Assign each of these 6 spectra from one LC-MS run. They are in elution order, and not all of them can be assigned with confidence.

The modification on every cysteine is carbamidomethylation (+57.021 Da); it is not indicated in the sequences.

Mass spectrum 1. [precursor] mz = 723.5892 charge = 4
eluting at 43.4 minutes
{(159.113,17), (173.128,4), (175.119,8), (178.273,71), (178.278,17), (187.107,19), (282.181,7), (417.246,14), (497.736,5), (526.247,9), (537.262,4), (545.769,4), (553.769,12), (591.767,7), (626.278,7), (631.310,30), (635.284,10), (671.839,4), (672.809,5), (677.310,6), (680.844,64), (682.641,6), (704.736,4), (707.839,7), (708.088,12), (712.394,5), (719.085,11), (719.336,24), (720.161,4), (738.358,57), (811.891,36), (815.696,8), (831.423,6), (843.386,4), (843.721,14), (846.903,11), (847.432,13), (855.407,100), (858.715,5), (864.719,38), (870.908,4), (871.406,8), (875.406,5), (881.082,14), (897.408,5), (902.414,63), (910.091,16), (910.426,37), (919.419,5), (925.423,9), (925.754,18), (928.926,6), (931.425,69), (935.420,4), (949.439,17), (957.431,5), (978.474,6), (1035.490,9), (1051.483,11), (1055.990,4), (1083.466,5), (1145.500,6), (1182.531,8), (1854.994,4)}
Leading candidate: VSLFRDEM[Oxidation]GMSFDVGTRETGQDLER
Confidence in the match: likely, 75%
Other possibilities: VSLFRDEMGM[Oxidation]SFDVGTRETGQDLER, unlikely, 20%
Too few site-determining ions to place the modification firmly.
Neutral mass: 2890.328 Da
Labelled peaks (first sequence):
855.407 → y15^2
931.425 → y24^3
680.844 → y12^2
902.414 → y23^3
738.358 → y13^2
864.719 → y22^3
811.891 → y14^2
631.310 → y11^2
719.336 → precursor-NH3^4
187.107 → b2
159.113 → a2
949.439 → y17^2
417.246 → y3
847.432 → b7
719.085 → precursor-H2O^4
1051.483 → b9
635.284 → b11^2
526.247 → b9^2
175.119 → y1
1182.531 → b10
815.696 → y21^3
282.181 → b3-H2O
591.767 → b10^2
626.278 → b11-H2O^2
497.736 → b8^2
671.839 → y12-H2O^2

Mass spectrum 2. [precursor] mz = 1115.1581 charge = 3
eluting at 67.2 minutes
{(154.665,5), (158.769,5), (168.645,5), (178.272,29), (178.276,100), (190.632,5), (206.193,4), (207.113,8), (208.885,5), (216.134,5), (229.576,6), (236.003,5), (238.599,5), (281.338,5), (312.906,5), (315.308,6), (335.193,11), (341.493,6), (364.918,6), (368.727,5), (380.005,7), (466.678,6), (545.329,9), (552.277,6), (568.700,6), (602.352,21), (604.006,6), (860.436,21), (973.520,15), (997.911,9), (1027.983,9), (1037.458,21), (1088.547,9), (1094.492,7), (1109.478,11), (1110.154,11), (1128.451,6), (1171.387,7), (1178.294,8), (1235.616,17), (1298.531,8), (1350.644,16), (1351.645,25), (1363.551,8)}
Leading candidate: FSPDEDFEHNNLSSM[Oxidation]NLDFDIEEGPITSK
Confidence in the match: probable, 90%
Formula: C144H211N35O55S
Bond coverage: 8 of 28
Neutral mass: 3342.452 Da
Labelled peaks:
1351.645 → y12 iso1
860.436 → y8
602.352 → y6
1235.616 → y11
1350.644 → y12
973.520 → y9
335.193 → y3
1109.478 → precursor-NH3^3
545.329 → y5
1088.547 → y10
207.113 → a2
1298.531 → b22-NH3^2
216.134 → y2-H2O

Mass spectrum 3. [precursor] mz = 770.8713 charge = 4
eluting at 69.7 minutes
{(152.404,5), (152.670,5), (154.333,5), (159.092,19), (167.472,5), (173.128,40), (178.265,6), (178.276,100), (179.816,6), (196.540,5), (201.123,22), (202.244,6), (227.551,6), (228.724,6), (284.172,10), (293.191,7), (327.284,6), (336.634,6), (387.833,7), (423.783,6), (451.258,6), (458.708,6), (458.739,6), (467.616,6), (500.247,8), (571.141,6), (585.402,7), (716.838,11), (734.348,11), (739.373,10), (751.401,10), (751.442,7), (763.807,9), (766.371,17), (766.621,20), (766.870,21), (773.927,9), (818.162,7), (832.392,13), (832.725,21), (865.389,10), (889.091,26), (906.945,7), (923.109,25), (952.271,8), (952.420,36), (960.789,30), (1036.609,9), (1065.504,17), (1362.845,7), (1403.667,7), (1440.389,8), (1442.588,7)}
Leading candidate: SLNTGIFRPVELEEDEWISMYATDHK
Confidence in the match: probable, 90%
Formula: C137H206N34O45S
Bond coverage: 9 of 25
Neutral mass: 3079.456 Da
Labelled peaks:
173.128 → a2
952.420 → y8
960.789 → y24^3
889.091 → y22^3
201.123 → b2
832.725 → y20^3 iso1
766.870 → precursor-NH3^4 iso1
766.621 → precursor-NH3^4
159.092 → W immonium
766.371 → precursor-H2O^4
1065.504 → y9
832.392 → y20^3
734.348 → y6
865.389 → y7
284.172 → y2
500.247 → y4
906.945 → b16-NH3^2

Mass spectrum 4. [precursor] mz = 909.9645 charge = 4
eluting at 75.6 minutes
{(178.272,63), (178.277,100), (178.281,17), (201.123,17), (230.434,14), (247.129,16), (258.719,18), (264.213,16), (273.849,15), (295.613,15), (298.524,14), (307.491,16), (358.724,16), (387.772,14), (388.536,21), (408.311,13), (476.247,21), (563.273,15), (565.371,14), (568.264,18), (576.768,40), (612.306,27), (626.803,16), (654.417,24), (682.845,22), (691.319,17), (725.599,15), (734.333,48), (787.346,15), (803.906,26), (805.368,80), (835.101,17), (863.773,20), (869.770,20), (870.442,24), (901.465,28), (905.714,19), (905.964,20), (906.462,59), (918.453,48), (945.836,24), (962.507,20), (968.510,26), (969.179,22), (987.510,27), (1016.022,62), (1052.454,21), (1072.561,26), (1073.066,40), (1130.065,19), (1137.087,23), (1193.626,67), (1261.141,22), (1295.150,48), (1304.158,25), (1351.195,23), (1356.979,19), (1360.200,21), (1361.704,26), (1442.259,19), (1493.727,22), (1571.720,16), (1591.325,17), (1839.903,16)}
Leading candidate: ESVEKQHENAVLELGTVQREIESLIAEETNNK
Confidence in the match: probable, 90%
Formula: C153H254N44O58
Bond coverage: 10 of 31
Neutral mass: 3635.829 Da
Labelled peaks:
805.368 → y7
1193.626 → y21^2
1016.022 → y18^2
918.453 → y8
734.333 → y6
1295.150 → b23-NH3^2
1073.066 → y19^2 iso1
576.768 → b10^2
987.510 → y17^2
968.510 → b26^3
803.906 → b14^2
1072.561 → y19^2
1351.195 → b24-H2O^2
1137.087 → y20^2
1493.727 → b13
682.845 → b12^2
476.247 → y4
1360.200 → b24^2
905.964 → precursor-NH3^4 iso1
1130.065 → b20-H2O^2
905.714 → precursor-NH3^4
201.123 → internal TV

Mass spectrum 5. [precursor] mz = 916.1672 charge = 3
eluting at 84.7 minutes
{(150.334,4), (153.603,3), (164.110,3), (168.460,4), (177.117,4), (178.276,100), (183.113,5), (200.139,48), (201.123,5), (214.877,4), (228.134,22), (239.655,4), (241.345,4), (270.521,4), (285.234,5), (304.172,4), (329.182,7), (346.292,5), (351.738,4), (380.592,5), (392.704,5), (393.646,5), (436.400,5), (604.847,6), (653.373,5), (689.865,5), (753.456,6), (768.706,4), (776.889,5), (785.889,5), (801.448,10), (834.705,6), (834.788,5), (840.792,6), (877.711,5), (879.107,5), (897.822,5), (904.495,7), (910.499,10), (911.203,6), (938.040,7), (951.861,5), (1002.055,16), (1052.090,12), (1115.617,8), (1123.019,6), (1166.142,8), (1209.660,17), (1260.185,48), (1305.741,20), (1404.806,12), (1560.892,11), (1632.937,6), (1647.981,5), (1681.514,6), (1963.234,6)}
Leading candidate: NITSTQVEELAGVVPHDILIEIVEK
Confidence in the match: probable, 90%
Formula: C122H204N30O41
Bond coverage: 9 of 24
Neutral mass: 2745.480 Da
Labelled peaks:
200.139 → a2
1260.185 → y23^2
228.134 → b2
1305.741 → y11
1209.660 → y22^2
1002.055 → y18^2
1404.806 → y12
1560.892 → y14
910.499 → precursor-NH3^3
1166.142 → y21^2
1115.617 → y20^2
329.182 → b3
604.847 → y10^2
653.373 → y11^2

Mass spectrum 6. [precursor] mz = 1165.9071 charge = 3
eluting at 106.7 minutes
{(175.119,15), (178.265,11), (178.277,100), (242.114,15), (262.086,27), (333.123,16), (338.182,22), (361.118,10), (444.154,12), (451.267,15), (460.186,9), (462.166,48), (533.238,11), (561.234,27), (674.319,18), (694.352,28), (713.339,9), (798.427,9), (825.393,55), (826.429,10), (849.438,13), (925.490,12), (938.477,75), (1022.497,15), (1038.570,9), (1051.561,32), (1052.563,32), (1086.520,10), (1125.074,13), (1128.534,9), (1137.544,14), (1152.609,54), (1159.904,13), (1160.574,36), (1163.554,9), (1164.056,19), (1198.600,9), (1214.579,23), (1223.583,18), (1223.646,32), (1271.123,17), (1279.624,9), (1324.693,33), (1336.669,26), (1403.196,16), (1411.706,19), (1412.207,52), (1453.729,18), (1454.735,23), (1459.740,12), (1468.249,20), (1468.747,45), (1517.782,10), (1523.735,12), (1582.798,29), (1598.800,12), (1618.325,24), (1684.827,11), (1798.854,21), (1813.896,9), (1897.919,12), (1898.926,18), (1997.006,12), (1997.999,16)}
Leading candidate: TCAEVIGGNSLFHIVVDTEETATLIMNELYR
Confidence in the match: confident, 99%
Formula: C152H243N39O51S2
Bond coverage: 19 of 30
Neutral mass: 3494.699 Da
Labelled peaks:
938.477 → y7
825.393 → y6
1152.609 → y9
1412.207 → y25^2 iso1
462.166 → b4
1468.747 → y26^2 iso1
1324.693 → y11
1052.563 → y8 iso1
1223.646 → y10
1051.561 → y8
694.352 → y5
561.234 → b5
262.086 → b2
1454.735 → y12 iso1
1214.579 → b23-NH3^2
338.182 → y2
1798.854 → y15
1468.249 → y26^2
1411.706 → y25^2
1164.056 → b22-NH3^2
1453.729 → y12
674.319 → b6
1898.926 → y16 iso1
1271.123 → b24-NH3^2
333.123 → b3
1997.999 → y17 iso1
1403.196 → y25-NH3^2
451.267 → y3
175.119 → y1
1159.904 → precursor-H2O^3
849.438 → b16^2
1997.006 → y17
1598.800 → b15
1897.919 → y16
444.154 → b4-H2O
1459.740 → y26-NH3^2
533.238 → a5
1517.782 → y27^2
361.118 → internal CAE
1086.520 → b20^2
1163.554 → b22-H2O^2
460.186 → internal CAEV
1279.624 → b24^2
1128.534 → b21-NH3^2

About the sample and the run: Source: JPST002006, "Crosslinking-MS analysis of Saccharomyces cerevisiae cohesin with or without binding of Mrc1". The sample analysed here came from Saccharomyces cerevisiae. Recorded for this sample: material: purified proteins (cohesin, Tof1-Csm3, Chl1); treatment: with Mrc1; extract: size exclusion chromatography crosslink enrichment; fraction: SEC fraction 7. Peptides were generated by digestion with trypsin. Spectra were acquired on Orbitrap Fusion Lumos.